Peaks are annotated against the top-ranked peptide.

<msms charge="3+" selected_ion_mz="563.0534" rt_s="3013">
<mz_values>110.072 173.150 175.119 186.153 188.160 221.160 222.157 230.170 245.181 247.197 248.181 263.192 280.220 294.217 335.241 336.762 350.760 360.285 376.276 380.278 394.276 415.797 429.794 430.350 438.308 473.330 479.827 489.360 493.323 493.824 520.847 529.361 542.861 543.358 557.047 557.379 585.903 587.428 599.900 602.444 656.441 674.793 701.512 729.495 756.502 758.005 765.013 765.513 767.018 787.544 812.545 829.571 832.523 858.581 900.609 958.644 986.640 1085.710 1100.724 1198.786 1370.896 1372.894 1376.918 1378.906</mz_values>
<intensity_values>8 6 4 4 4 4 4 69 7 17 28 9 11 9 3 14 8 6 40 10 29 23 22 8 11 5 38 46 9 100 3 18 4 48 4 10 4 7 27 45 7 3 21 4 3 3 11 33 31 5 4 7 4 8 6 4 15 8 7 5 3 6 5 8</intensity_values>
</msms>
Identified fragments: y1 at 376.28, y2 at 489.36, y2²⁺ at 245.18, y3 at 602.44, y4 at 701.51, y5 at 829.57, y6 at 900.61, y8 at 1100.72, b1 at 587.43, b1²⁺ at 294.22, b2²⁺ at 350.76, b3 at 787.54, b3²⁺ at 394.28, b4 at 858.58, b4²⁺ at 429.79, b5 at 986.64, b5²⁺ at 493.82, b6 at 1085.71, b6²⁺ at 543.36, b7 at 1198.79, b7²⁺ at 599.90, b8²⁺ at 656.44, y5-NH3 at 812.55, a5 at 958.64, parent-H2O³⁺ at 557.05, parent-NH3³⁺ at 557.38, tag ion at 230.17
Proposed sequence: [TMT6plex]-K[TMT6plex]LSAQVLLK[TMT6plex], 0.99
Modified residues: a TMT 6/10/11-plex tag on the N-terminus, a TMT 6/10/11-plex tag on K1 and a TMT 6/10/11-plex tag on K9 | Chemical formula: C70[13C]12H146N15[15N]3O18 | Mass error: +0.4 ppm | Cleavages seen: 8 of 8 | Measured neutral mass: 1686.138 Da | Stretches of unproven order: none

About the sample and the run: The specimen is from Synechococcus elongatus PCC 7942 = FACHB-805. Recorded for this sample: strain: PCC 7942; method: TMT labelling, nanoLC-MS/MS Q Exactive HF-X, HCD DDA; mixed conditions: uninduced, 2 h induced, 4 h induced degron system (3 replicates each). Digestion enzyme: trypsin.